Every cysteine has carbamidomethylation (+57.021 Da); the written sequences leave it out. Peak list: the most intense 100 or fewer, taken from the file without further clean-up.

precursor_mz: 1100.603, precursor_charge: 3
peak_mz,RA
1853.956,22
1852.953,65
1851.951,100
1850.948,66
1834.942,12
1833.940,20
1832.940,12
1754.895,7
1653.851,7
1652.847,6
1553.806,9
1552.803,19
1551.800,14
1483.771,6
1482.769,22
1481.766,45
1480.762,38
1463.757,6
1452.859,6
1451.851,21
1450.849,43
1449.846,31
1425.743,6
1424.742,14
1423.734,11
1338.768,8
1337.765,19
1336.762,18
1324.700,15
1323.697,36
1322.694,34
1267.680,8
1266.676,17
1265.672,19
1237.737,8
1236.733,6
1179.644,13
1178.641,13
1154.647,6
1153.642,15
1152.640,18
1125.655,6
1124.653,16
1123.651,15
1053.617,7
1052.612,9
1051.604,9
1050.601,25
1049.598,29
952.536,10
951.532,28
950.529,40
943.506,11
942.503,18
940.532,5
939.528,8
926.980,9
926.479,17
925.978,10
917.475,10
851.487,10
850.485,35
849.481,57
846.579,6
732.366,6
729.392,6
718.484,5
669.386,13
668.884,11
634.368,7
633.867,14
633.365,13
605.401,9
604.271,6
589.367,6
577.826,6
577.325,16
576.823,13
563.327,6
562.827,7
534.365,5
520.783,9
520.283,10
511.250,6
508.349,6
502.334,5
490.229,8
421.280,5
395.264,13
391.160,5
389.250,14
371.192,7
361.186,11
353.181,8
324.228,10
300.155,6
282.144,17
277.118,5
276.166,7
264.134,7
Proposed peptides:
1. NVFENKPLPIIAIPTTAGTGSEVTPYSILTR [99%]
Modified residues: none
Chemical formula: C150H243N37O46
Monoisotopic mass: 3298.7813 Da
Explained intensity: 91%
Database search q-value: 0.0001
From protein: Iron-containing alcohol dehydrogenase (Cthe_2579, A3DIK0)
Taxon: Acetivibrio thermocellus
Precursor neutral mass: 3298.787 Da
Order taken from the database: N1-F3, P7-L8, P14-T15, P25-Y26, T30-R31
Marked peaks: 276.166 [y2], 277.118 [int FE], 282.144 [int PTT-H2O], 300.155 [int PTT], 324.228 [int LPI], 361.186 [b3], 371.192 [int PTTA], 389.250 [y3], 391.160 [int FEN], 395.264 [int PIIA], 421.280 [int PLPI], 490.229 [b4], 502.334 [y4], 508.349 [int PIIAI], 520.283 [b9++], 520.783 [b9++ isotope], 534.365 [int PLPII], 576.823 [b10++], 577.325 [b10++ isotope], 577.826 [b10++ 2nd isotope], 589.367 [y5], 604.271 [b5], 605.401 [int PLPIIA], 633.365 [b11++], 633.867 [b11++ isotope], 634.368 [b11++ 2nd isotope], 668.884 [b12++], 669.386 [b12++ isotope], 732.366 [b6], 849.481 [y7], 850.485 [y7 isotope], 851.487 [y7 2nd isotope], 925.978 [y18++], 926.479 [y18++ isotope], 926.980 [y18++ 2nd isotope], 942.503 [b8], 943.506 [b8 isotope], 950.529 [y8], 951.532 [y8 isotope], 952.536 [y8 2nd isotope], 1049.598 [y9], 1050.601 [y9 isotope], 1051.604 [y9 2nd isotope], 1052.612 [y9 3rd isotope], 1152.640 [b10], 1153.642 [b10 isotope], 1154.647 [b10 2nd isotope], 1178.641 [y10], 1179.644 [y23++], 1265.672 [y11], 1266.676 [y11 isotope], 1267.680 [y11 2nd isotope], 1322.694 [y12], 1323.697 [y12 isotope], 1324.700 [y12 2nd isotope], 1336.762 [b12], 1337.765 [b12 isotope], 1338.768 [b12 2nd isotope], 1423.734 [y13], 1424.742 [y13 isotope], 1425.743 [y13 2nd isotope], 1449.846 [b13], 1450.849 [b13 isotope], 1451.851 [b13 2nd isotope], 1452.859 [b13 3rd isotope], 1480.762 [y14], 1481.766 [y14 isotope], 1482.769 [y14 2nd isotope], 1483.771 [y14 3rd isotope], 1551.800 [y15], 1552.803 [y15 isotope], 1553.806 [y15 2nd isotope], 1652.847 [y16], 1653.851 [y16 isotope], 1832.940 [y18-H2O], 1833.940 [y18-H2O isotope], 1834.942 [y18-H2O 2nd isotope], 1850.948 [y18], 1851.951 [y18 isotope], 1852.953 [y18 2nd isotope], 1853.956 [y18 3rd isotope]

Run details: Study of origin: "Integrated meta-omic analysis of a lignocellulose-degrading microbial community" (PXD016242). Recorded for this sample: organism: SEM1b microbial consortium (Ruminiclostridium thermocellum, Coprothermobacter proteolyticus, Methanothermobacter thermautotrophicus and others); material: cells from culture; medium: spruce cellulose medium; time: 13 h. The protein sample was treated with trypsin for digestion. Acquired on Q Exactive with HCD.